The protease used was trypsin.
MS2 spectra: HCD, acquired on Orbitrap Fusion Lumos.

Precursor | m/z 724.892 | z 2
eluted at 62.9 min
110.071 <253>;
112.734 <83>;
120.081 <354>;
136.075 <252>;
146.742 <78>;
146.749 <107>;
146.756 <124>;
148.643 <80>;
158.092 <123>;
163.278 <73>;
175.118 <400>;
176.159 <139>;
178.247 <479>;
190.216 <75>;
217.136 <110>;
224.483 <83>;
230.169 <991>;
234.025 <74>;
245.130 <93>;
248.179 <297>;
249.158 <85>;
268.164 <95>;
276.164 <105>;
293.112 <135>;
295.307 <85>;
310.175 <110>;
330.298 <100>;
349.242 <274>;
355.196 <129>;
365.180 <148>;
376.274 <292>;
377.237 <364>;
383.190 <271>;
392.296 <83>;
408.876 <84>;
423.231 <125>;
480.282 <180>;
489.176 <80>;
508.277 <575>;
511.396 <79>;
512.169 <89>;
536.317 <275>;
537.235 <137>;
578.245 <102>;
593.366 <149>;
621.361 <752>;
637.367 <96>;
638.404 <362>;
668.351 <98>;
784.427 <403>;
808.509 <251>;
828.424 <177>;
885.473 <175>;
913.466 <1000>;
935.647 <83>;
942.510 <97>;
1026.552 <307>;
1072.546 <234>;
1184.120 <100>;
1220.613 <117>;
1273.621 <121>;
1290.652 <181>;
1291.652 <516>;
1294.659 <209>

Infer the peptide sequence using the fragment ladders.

Precursor: m/z 724.892; charge: 2+; neutral mass: 1447.769 Da.

Here is the y series, read from the C-terminus and starting from water plus a proton (19.018):
y1 175.118: +156.100 = R
y2 276.164: +101.046 = T
y3 423.231: +147.067 = F
y4 536.317: +113.086 = L/I
y6 828.424: +292.107 = a gap (could be E + Y, in either order)
y8 1072.546: +244.122 = a gap (could be F + P, or L/I + M, in either order)
Beyond the last y ion, up to the whole peptide (MH+): 376.23 = F with the terminal +229.16

Beginning at a proton (1.007), read the b ions from the N-terminus:
b1 377.237: +376.230 = F with the terminal +229.16
b2 508.277: +131.040 = M
b3 621.361: +113.084 = L/I
b4 784.427: +163.066 = Y
b5 913.466: +129.039 = E
b6 1026.552: +113.086 = L/I
Delta (MH+ - H2O - last b): 404.21 = a gap, not read here

The peptide in the match is [TMT6plex]-FMIYELFTR, at 1447.774 Da by calculation. The masses do not tell L from I, so that choice is not read from the ladders.

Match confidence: 99%
Labelled peaks: 120.081 -> imm(F), 136.075 -> imm(Y), 158.092 -> y1-NH3+, 175.118 -> y1+, 217.136 -> internal MI-CO, 230.169 -> cleaved tag, 245.130 -> internal MI, 276.164 -> y2+, 293.112 -> internal YE, 349.242 -> a1+, 377.237 -> b1+, 423.231 -> y3+, 480.282 -> a2+, 508.277 -> b2+, 536.317 -> y4+, 537.235 -> internal MIYE, 593.366 -> a3+, 621.361 -> b3+, 784.427 -> b4+, 828.424 -> y6+, 885.473 -> a5+, 913.466 -> b5+, 1026.552 -> b6+, 1072.546 -> y8+